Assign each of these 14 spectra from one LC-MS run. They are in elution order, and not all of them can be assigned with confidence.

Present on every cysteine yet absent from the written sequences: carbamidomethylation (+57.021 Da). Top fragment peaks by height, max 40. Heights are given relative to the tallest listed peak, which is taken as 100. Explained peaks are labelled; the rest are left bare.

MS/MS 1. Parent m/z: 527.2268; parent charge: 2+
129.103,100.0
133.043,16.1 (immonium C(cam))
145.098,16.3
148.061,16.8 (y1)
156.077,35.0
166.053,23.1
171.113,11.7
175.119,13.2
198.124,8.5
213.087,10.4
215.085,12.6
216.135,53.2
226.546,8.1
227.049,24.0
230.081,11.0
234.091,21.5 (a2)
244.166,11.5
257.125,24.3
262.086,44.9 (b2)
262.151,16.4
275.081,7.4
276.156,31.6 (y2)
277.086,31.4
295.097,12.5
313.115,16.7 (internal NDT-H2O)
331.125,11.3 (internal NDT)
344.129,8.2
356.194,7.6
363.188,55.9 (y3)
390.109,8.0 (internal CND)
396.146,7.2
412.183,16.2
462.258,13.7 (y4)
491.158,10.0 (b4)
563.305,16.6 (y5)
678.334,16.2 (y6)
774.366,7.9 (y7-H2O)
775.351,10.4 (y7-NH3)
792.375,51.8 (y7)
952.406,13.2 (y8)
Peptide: TCNDTVSKE
ID confidence: 0.90
Competing matches: nothing close
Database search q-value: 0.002
Taxon: Fervidobacterium changbaicum
Measured neutral mass: 1052.439 Da

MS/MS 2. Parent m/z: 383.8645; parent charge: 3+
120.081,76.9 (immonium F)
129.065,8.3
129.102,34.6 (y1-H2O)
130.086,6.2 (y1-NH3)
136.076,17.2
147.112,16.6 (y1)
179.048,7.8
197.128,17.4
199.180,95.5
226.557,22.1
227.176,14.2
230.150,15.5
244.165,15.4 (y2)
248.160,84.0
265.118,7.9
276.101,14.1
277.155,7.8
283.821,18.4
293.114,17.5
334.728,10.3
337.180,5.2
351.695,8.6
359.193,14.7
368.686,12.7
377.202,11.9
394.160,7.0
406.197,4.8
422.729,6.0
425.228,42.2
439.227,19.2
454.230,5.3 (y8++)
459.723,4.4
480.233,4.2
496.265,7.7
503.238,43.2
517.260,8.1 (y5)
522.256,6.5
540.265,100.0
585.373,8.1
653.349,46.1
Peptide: EIFDKSGEPK
ID confidence: 0.75
Competing matches: anything else (confidence 0.25)
Measured neutral mass: 1148.572 Da

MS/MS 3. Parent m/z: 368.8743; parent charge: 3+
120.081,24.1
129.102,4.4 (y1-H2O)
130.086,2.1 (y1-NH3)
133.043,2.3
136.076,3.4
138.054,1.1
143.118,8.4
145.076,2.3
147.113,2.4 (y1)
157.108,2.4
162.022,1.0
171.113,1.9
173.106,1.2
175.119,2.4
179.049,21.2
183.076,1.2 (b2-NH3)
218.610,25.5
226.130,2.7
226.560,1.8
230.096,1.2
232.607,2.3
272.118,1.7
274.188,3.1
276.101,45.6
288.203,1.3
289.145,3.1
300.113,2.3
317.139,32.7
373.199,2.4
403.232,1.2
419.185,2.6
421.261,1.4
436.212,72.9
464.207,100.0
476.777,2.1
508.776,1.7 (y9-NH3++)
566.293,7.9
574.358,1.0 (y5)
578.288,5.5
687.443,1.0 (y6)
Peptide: AQAM(ox)IKEGLK
ID confidence: 0.65
Competing matches: anything else (confidence 0.35)
Measured neutral mass: 1103.601 Da

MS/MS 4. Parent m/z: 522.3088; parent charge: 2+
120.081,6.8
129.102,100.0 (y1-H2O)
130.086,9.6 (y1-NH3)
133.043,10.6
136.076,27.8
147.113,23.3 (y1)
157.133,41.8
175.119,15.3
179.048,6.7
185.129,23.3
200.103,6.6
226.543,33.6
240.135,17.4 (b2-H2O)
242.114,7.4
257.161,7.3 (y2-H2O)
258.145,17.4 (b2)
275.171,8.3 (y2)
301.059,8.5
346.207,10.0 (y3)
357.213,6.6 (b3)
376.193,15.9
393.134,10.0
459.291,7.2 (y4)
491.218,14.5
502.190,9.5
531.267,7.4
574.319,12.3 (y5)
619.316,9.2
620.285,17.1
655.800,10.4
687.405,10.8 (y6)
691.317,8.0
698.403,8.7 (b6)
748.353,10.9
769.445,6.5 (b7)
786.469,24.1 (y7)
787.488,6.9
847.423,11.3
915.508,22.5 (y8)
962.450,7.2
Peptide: KEVLDIAQK
ID confidence: 0.99
Competing matches: nothing close
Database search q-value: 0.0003
Taxon: Fervidobacterium changbaicum
Measured neutral mass: 1042.603 Da

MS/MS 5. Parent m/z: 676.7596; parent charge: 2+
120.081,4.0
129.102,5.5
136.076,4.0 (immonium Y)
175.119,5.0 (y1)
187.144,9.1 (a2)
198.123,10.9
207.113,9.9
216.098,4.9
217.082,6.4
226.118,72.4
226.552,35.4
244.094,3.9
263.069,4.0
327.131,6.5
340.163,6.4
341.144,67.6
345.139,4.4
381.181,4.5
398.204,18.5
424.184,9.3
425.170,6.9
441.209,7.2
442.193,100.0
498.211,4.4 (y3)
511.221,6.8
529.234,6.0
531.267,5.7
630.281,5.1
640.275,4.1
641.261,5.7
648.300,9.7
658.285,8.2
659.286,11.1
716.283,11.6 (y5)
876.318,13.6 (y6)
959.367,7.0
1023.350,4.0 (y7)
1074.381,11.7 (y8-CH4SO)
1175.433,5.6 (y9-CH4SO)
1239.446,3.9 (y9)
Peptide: ITDM(ox)CSMYCR
ID confidence: 0.90
Competing matches: nothing close
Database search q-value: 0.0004
Taxon: Fervidobacterium changbaicum
Measured neutral mass: 1351.505 Da

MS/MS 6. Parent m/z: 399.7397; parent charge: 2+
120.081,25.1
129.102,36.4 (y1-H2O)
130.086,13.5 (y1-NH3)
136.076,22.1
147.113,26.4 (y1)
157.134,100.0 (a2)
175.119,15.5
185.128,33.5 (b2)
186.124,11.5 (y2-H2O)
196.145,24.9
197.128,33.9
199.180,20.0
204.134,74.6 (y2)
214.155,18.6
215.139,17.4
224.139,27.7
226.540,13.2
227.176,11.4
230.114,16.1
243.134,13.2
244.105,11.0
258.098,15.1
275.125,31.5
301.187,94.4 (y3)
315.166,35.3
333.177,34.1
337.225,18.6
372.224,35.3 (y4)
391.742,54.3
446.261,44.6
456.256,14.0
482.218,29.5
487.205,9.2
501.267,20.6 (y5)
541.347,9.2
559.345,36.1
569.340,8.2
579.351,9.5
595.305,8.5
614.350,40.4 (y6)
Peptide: ALLEAPGK
ID confidence: 0.99
Competing matches: nothing close
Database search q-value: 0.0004
Taxon: Fervidobacterium changbaicum
Measured neutral mass: 797.465 Da

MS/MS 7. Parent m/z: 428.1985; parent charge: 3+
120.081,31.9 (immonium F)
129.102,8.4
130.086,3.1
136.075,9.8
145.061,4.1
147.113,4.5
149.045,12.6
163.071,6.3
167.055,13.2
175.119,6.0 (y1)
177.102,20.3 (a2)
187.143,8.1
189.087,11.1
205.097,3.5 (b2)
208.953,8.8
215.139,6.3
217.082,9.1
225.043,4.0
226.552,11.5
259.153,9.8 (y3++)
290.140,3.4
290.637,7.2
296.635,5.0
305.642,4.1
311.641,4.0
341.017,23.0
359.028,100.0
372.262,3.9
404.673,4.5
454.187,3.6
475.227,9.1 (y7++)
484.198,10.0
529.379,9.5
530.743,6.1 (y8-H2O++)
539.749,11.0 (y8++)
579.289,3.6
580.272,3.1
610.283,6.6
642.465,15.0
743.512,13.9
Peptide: GFESETDWRR
ID confidence: 0.65
Competing matches: anything else (confidence 0.35)
Measured neutral mass: 1281.574 Da

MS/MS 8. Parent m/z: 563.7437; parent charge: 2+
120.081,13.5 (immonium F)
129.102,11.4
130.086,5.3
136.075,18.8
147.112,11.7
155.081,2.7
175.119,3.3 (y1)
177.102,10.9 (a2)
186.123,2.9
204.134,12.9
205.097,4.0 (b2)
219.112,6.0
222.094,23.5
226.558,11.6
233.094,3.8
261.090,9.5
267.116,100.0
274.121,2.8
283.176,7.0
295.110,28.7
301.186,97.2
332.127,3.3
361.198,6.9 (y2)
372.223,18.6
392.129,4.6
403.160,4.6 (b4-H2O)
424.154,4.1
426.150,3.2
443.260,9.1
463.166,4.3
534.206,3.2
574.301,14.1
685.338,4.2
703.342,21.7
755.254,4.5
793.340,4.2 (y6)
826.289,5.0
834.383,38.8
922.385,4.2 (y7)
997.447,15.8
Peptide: GFESETDWR
ID confidence: 0.60
Competing matches: anything else (confidence 0.40)
Measured neutral mass: 1125.473 Da

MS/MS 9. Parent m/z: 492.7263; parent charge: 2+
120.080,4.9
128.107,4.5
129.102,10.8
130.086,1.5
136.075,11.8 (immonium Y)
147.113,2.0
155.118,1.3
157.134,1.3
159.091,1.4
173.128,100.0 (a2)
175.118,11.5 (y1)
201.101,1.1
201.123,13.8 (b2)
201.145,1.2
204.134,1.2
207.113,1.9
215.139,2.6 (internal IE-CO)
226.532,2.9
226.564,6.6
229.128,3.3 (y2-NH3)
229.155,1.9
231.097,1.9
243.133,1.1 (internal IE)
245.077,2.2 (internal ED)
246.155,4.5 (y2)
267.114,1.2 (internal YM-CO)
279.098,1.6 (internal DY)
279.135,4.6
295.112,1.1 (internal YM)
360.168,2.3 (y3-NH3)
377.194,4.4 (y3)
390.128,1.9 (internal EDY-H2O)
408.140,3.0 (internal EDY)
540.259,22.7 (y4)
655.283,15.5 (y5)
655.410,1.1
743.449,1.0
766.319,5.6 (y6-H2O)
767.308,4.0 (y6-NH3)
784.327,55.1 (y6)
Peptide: SIEDYMAR
ID confidence: 0.99
Competing matches: nothing close
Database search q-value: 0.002
Taxon: Fervidobacterium changbaicum
Measured neutral mass: 983.438 Da

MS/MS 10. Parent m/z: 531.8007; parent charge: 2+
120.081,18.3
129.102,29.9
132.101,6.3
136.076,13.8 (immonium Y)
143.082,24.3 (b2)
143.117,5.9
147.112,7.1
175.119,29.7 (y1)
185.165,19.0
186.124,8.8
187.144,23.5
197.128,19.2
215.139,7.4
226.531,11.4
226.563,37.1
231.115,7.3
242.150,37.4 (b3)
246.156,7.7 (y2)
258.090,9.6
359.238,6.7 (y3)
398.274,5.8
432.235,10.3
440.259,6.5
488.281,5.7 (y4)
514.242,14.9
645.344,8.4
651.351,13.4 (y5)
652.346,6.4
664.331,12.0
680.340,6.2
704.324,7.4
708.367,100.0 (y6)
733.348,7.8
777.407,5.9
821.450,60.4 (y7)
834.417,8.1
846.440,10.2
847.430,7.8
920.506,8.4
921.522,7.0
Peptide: AAVIGYELAR
ID confidence: 0.99
Competing matches: nothing close
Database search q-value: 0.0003
Taxon: Fervidobacterium changbaicum
Measured neutral mass: 1061.587 Da

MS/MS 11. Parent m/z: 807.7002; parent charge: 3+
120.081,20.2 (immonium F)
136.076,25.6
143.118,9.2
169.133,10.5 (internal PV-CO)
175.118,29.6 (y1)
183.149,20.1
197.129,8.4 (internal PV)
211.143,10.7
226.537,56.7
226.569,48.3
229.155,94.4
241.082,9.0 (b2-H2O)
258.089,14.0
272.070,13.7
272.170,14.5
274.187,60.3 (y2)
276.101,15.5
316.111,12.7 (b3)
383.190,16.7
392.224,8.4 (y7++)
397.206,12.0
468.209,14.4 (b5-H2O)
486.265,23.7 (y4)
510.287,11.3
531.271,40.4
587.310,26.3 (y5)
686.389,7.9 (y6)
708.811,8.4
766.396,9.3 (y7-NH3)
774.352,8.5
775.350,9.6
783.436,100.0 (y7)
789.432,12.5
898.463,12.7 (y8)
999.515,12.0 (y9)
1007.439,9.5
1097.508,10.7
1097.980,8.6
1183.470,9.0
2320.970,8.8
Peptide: EEGIGFVQDGNEM(ox)TDPVTPDVR
ID confidence: 0.90
Competing matches: nothing close
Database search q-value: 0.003
Taxon: Fervidobacterium changbaicum
Measured neutral mass: 2420.079 Da

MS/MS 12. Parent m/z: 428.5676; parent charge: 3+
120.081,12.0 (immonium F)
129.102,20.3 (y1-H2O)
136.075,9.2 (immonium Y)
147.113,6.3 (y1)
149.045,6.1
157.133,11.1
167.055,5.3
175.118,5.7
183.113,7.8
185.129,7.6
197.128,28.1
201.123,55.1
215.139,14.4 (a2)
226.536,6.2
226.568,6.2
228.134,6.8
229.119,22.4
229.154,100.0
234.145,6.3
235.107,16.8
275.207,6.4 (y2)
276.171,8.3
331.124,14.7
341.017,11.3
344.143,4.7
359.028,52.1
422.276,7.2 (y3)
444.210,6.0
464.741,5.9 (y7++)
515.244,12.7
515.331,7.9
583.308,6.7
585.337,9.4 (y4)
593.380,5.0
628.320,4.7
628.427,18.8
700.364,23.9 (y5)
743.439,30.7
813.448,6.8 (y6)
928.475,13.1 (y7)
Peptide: ELIDIDYFKK
ID confidence: 0.99
Competing matches: nothing close
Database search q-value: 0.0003
Taxon: Fervidobacterium changbaicum
Measured neutral mass: 1282.681 Da

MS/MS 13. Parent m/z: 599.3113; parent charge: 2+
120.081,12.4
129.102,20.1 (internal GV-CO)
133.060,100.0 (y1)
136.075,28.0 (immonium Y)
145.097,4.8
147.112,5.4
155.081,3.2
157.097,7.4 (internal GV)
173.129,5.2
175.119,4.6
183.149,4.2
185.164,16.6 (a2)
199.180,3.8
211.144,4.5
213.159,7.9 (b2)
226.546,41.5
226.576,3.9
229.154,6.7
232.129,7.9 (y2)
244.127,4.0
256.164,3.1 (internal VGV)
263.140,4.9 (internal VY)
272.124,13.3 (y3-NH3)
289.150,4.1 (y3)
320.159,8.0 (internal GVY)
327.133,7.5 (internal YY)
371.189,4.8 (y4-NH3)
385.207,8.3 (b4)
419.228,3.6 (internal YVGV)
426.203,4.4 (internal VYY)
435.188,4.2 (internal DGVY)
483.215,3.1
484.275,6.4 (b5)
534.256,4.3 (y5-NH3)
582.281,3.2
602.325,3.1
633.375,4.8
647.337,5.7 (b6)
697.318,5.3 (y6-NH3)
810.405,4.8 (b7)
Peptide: IVDGVYYVGVN
ID confidence: 0.99
Competing matches: nothing close
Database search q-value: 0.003
Taxon: Fervidobacterium changbaicum
Measured neutral mass: 1196.608 Da

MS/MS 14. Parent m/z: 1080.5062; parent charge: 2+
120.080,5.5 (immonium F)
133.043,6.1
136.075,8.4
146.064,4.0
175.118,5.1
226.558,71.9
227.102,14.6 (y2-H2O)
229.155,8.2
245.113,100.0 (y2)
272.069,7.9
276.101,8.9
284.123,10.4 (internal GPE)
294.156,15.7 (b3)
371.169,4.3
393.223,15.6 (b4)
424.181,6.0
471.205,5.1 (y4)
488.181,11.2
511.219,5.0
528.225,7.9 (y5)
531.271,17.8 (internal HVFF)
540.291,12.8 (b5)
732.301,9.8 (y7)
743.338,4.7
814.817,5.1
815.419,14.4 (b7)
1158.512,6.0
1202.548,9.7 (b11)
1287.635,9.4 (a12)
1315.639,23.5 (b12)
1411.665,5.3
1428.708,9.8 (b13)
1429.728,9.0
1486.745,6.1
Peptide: GVHVFFQSENGIIGM(ox)GPEPE
ID confidence: 0.99
Competing matches: nothing close
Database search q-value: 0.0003
Taxon: Fervidobacterium changbaicum
Measured neutral mass: 2158.998 Da

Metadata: Sample origin: Fervidobacterium changbaicum. Proteins were proteolysed with trypsin. Data acquired on Orbitrap Exploris 480.